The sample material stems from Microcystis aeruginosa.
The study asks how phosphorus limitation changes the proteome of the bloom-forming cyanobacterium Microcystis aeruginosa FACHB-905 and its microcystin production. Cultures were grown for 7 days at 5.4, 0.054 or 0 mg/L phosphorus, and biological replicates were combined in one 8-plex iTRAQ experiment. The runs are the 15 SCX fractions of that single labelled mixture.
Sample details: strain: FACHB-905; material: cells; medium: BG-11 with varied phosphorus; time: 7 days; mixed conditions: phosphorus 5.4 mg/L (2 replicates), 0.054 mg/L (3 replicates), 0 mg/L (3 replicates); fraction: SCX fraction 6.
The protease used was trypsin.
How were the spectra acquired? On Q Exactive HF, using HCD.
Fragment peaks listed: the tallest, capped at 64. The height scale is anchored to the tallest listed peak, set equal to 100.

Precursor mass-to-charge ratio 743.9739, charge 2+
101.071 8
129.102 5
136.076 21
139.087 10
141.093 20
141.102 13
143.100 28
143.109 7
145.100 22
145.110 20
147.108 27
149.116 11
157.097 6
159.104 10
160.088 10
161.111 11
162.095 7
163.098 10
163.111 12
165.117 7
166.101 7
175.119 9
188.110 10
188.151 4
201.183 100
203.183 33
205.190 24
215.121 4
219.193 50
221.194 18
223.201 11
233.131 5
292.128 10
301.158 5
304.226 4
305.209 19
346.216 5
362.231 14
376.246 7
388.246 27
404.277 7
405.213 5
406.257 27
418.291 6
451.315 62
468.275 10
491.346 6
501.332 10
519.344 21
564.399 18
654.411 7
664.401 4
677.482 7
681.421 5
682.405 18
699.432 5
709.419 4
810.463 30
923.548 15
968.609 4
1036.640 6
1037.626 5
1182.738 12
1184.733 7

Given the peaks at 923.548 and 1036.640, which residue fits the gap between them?
The observed gap, 113.092, agrees with the residue mass of leucine or isoleucine (L/I), 113.084.

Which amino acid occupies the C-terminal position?
Residue: lysine (K).

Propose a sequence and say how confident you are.
[iTRAQ8plex]-TLYQIIK[iTRAQ8plex] (0.99)

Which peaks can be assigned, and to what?
- Q immonium, 101.071
- Y immonium, 136.076
- intact tag, 305.209
- internal LYQ, 405.213
- b1, 406.257
- y1, 451.315
- a2, 491.346
- b2-H2O, 501.332
- b2, 519.344
- y2, 564.399
- a3, 654.411
- b3-H2O, 664.401
- y3, 677.482
- b3, 682.405
- b4, 810.463
- b5, 923.548
- y5, 968.609
- b6, 1036.640

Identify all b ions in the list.
b1, b2, b3, b4, b5 and b6.